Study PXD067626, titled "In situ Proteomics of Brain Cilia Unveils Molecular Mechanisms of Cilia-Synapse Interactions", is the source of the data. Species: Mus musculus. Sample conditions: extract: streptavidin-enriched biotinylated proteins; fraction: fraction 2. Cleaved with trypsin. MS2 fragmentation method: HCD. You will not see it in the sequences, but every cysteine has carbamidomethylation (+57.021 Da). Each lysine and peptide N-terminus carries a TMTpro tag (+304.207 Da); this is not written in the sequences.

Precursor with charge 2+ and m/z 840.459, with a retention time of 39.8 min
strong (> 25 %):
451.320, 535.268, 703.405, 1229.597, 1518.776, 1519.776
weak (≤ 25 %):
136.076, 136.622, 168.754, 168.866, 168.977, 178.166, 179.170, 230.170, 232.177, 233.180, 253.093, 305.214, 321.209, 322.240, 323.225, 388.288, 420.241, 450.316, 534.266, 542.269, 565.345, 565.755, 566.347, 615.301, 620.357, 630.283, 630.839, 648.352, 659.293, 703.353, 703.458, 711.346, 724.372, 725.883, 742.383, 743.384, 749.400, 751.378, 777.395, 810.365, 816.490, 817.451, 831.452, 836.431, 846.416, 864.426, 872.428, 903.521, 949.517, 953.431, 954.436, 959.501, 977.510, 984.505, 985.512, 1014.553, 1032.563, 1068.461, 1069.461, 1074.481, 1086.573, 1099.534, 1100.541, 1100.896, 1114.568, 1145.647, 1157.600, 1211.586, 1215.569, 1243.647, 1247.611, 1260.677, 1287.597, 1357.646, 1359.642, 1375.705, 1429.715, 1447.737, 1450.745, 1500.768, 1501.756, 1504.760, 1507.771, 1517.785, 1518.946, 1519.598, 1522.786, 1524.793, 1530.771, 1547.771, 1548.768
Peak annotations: 451.32 y1 +K, 566.35 y2 +D, 703.41 y3 +H, 816.49 y4 +L, 903.52 y5 +S, 1032.56 y6 +E, 1145.65 y7 +I, 1260.68 y8 +D, 630.84 y8^2, 420.24 b1 +D, 535.27 b2 +D, 648.35 b3 +I, 777.40 b4 +E, 864.43 b5 +S, 977.51 b6 +L, 1114.57 b7 +H, 1229.60 b8 +D, 615.30 b8^2, 1014.55 y6-H2O, 1243.65 y8-NH3, 846.42 b5-H2O, 959.50 b6-H2O, 1211.59 b8-H2O, 620.36 a3, 749.40 a4, 836.43 a5, 949.52 a6, 1086.57 a7, 831.45 parent-H2O^2, 253.09 int. HD, 305.21 cleaved tag
Possible peptides:
  DDIESLHDK	99%
PTMs: only the fixed ones
Explained intensity: 53%
Bonds covered: 8 of 8
Source protein: Cytoplasmic dynein 1 heavy chain 1 (Dync1h1, Q9JHU4)
Organism: Mus musculus